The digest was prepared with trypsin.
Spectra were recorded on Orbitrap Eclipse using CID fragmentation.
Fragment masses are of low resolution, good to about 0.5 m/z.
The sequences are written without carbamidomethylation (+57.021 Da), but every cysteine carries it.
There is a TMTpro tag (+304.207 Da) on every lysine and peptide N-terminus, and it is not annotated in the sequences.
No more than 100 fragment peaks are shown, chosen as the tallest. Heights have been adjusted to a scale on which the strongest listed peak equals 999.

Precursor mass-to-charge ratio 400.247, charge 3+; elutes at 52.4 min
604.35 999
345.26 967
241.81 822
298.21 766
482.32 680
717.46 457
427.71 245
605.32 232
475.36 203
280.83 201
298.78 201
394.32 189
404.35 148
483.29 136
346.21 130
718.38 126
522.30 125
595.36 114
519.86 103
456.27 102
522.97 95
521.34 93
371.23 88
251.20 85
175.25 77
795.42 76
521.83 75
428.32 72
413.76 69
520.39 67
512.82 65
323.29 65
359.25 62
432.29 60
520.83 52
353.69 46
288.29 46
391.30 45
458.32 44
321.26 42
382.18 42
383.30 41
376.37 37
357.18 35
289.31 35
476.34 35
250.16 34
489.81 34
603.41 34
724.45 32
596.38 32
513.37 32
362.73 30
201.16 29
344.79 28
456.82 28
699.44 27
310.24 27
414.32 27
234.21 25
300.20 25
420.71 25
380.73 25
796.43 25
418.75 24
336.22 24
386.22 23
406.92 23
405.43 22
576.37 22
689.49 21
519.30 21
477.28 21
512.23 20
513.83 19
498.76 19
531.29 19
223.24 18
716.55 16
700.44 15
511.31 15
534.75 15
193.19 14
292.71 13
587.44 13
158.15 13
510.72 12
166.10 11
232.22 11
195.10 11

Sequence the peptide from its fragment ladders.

Precursor: m/z 400.247; charge: 3+; neutral mass: 1197.719 Da.

y series, reading in from the C-terminus, initial value water plus a proton (19.018):
y1 175.25: +156.23 = R
y2 288.29: +113.04 = L/I
y3 345.26: +56.97 = G
y4 482.32: +137.06 = H
y5 595.36: +113.04 = L/I
y6 724.45: +129.09 = E
y7 795.42: +70.97 = A
Subtracting the last y ion from MH+: 403.31 = V with the terminal +304.21

b series, reading in from the N-terminus, initial value a proton (1.007):
b1 404.35: +403.34 = V with the terminal +304.21
b2 475.36: +71.01 = A
b3 604.35: +128.99 = E
b4 717.46: +113.11 = L/I

The spectrum is assigned to VAELHGIR, calculated mass 1197.715 Da. The mass differences alone cannot distinguish L from I.

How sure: 0.99
Labelled peaks: 175.25 (y1), 241.81 (y4(2+)), 288.29 (y2), 298.21 (y5(2+)), 345.26 (y3), 362.73 (y6(2+)), 376.37 (a1), 394.32 (precursor-H2O(3+)), 404.35 (b1), 405.43 (b1+i), 427.71 (b5(2+)), 456.27 (b6(2+)), 475.36 (b2), 476.34 (b2+i), 482.32 (y4), 483.29 (y4+i), 512.82 (b7(2+)), 576.37 (a3), 595.36 (y5), 596.38 (y5+i), 604.35 (b3), 605.32 (b3+i), 717.46 (b4), 718.38 (b4+i), 724.45 (y6), 795.42 (y7), 796.43 (y7+i)